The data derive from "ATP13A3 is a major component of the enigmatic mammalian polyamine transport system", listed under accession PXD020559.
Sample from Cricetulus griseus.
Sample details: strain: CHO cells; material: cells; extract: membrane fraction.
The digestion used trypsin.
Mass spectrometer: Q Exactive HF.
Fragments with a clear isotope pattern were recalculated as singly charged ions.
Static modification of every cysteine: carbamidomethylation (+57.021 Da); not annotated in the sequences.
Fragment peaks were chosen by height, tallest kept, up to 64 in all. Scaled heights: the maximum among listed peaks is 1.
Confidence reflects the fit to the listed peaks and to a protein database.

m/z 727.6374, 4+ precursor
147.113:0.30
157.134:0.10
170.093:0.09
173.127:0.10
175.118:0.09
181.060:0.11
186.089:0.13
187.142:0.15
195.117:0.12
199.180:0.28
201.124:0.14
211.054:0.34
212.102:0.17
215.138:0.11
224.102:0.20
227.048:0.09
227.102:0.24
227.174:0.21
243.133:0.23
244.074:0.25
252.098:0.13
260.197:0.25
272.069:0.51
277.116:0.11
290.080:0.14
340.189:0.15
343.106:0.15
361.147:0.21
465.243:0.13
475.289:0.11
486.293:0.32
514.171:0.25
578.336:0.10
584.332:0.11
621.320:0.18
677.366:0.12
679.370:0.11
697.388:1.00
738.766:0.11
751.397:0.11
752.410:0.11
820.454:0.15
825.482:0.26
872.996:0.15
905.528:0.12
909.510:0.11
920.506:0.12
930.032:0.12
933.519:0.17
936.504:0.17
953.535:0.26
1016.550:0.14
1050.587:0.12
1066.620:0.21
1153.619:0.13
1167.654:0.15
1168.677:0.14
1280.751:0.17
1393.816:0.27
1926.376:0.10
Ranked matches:
1. ECANGYLELLDHVLLTLQKPNPELK - very high
Elemental formula: C130H211N33O40S
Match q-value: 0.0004
Precursor neutral mass: 2906.520 Da
What each peak is: y(1) 147.113 | y(2) 260.197 | y(4) 486.293 | y(6) 697.388 | y(7) 825.482 | y(8) 953.535 | y(9) 1066.620 | y(10) 1167.654 | y(10)++ 584.332 | y(11) 1280.751 | y(12) 1393.816 | y(15)++ 872.996 | y(18)++ 1050.587 | b(2) 290.080 | y(6)-H2O 679.370 | y(6)-H2O++ 340.189 | y(8)-NH3 936.504 | b(2)-H2O 272.069 | b(3)-H2O 343.106 | b(5)-H2O 514.171 | internal LT-CO 187.142 | internal LL-CO 199.180 | internal PN 212.102 | internal LT 215.138 | internal PE 227.102 | internal LL 227.174 | internal LE 243.133 | internal LDHV 465.243